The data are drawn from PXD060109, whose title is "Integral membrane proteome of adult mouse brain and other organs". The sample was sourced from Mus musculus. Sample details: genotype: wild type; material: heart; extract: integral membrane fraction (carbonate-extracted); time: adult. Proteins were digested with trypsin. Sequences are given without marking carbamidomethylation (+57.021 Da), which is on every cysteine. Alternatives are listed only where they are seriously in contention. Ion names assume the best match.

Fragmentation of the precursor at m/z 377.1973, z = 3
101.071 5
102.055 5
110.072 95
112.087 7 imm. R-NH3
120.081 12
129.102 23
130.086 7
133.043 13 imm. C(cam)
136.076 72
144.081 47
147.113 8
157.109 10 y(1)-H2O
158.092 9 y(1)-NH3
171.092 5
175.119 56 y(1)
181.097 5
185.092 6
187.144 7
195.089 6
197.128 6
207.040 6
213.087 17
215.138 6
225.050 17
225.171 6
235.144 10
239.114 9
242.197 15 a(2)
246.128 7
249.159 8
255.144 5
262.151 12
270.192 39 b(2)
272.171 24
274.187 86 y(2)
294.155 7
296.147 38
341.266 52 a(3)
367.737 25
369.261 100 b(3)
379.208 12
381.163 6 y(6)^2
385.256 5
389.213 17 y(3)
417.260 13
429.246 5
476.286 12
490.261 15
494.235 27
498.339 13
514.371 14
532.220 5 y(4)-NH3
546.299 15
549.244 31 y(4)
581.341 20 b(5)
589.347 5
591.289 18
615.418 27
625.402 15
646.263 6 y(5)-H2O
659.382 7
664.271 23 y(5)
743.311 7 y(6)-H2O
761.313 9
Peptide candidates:
- RLVPDCDVR (0.99)
PTMs: only the fixed ones | Formula: C46H80N16O15S | Precursor mass error: -0.8 ppm | Matched intensity: 41% | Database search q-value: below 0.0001 | Source protein: Hexokinase-2 (Hk2, O08528) | Position in protein: 433-441 | Species: Mus musculus | Measured neutral mass: 1128.570 Da | Residues the ladder does not order: R1-L2